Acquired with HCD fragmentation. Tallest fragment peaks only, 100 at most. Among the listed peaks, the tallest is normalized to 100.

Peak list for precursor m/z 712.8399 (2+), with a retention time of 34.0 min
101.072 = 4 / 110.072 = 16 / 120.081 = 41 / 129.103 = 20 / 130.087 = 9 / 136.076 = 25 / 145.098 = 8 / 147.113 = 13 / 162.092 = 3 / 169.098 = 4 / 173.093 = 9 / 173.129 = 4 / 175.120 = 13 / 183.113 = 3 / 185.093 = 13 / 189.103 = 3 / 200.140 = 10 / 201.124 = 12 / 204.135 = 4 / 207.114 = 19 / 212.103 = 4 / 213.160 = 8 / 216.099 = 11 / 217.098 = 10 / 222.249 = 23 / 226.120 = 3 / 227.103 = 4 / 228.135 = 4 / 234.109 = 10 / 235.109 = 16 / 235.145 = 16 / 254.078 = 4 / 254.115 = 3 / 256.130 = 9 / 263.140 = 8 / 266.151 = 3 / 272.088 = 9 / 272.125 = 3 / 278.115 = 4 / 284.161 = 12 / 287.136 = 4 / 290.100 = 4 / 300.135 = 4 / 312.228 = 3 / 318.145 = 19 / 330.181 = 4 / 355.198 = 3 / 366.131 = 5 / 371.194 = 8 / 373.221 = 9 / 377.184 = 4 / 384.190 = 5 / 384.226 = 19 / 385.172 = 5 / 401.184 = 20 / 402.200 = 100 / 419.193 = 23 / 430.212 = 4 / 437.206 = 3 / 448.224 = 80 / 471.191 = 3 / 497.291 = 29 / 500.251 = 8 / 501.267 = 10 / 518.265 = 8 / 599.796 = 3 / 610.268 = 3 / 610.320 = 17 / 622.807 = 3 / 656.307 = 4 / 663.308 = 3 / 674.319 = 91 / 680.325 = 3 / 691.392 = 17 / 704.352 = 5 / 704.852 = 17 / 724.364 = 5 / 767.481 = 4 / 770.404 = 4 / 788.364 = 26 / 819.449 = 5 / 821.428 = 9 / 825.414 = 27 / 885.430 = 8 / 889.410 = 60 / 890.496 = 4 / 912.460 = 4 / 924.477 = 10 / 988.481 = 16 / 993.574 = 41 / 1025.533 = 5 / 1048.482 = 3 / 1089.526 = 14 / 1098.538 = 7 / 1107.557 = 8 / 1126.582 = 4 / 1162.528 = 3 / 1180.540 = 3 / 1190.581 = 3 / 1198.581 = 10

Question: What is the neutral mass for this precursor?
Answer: 1423.665 Da, from (m/z − 1.00728) × 2.

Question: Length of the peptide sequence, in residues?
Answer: Its length is 13 residues.

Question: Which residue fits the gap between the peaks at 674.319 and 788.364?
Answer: For a gap of 114.045, the match is asparagine (N), with residue mass 114.043.

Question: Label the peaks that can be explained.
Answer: y1 +K = 147.113; y2 +G = 204.135; y4 +PM[Oxidation] = 448.224; y6 +PE = 674.319; y7 +N = 788.364; y8 +T = 889.410; y9 +V = 988.481; y10 +T = 1089.526; y11 +T = 1190.581; b2 +FS = 235.109; b4 +TT = 437.206; y1-H2O = 129.103; y1-NH3 = 130.087; y4-CH4SO = 384.226; y4-H2O = 430.212; y6-CH4SO = 610.320; y6-H2O = 656.307; y7-CH4SO = 724.364; y8-CH4SO = 825.414; y9-CH4SO = 924.477; y10-CH4SO = 1025.533; y11-CH4SO = 1126.582; b2-H2O = 217.098; b3-H2O = 318.145; b4-H2O = 419.193; b5-H2O = 518.265; a2 = 207.114; internal PEPM[Oxidation] = 471.191; Imm-F = 120.081

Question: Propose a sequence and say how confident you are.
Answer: FSTTVTNPEPM[Oxidation]GK
Est. probability: 99%

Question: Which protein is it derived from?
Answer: DNA (cytosine-5)-methyltransferase 1 (DNMT1, P26358), residues 1523 to 1535.

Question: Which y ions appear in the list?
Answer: y1, y2, y4, y6, y7, y8, y9, y10 and y11.

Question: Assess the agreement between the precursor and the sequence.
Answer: Theoretical m/z = 712.8399, thus error = -0.1 ppm.

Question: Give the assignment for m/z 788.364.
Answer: The peak at m/z 788.364 is y7: the last 7 residues (NPEPMGK), charge 1+.